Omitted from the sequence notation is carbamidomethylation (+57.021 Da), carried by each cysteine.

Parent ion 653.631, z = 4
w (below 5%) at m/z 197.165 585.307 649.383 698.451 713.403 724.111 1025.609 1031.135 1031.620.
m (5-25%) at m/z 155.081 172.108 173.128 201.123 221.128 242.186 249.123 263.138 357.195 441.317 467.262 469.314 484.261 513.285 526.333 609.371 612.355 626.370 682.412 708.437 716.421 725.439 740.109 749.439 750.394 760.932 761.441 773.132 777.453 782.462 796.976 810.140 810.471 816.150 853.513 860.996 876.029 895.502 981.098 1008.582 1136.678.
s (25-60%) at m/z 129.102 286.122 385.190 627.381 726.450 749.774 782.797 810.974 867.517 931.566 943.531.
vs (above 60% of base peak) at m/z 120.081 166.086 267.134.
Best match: KIGGIGTVPVGRVETGVLKPGMVVTF
Reliability: 99%
PTMs: none | Explained intensity: 69% | Bond coverage: 14 of 25 | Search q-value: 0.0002 | Order not shown by the fragments: K1-I2, G3-I5, P9-E14, T15-G16, P20-M22
Peaks accounted for:
imm. F	120.08
internal PG	155.08
y1	166.09
internal TV-CO	173.13
internal TV	201.12
b2	242.19
y2-H2O	249.12
y2	267.13
internal PGM	286.12
internal PGMV	385.19
a5	441.32
b5	469.31
internal PGMVV	484.26
b6	526.33
internal PGMVVT	585.31
b7-H2O	609.37
b7	627.38
b14(2+)	682.41
a8	698.45
b8-H2O	708.44
b22(3+)	716.42
b8	726.45
b23(3+)	749.44
b23(3+) isotope	749.77
b16(2+)	761.44
b24(3+)	782.46
b24(3+) isotope	782.80
b17(2+)	810.97
b25(3+)	816.15
b18(2+)	867.52
b19(2+)	931.57
y18(2+)	943.53

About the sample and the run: Taxon: Homo sapiens. Experimental condition: strain: HEK 293T; extract: chymotrypsin digest. The digestion used chymotrypsin. Spectra were recorded on Q Exactive using HCD fragmentation.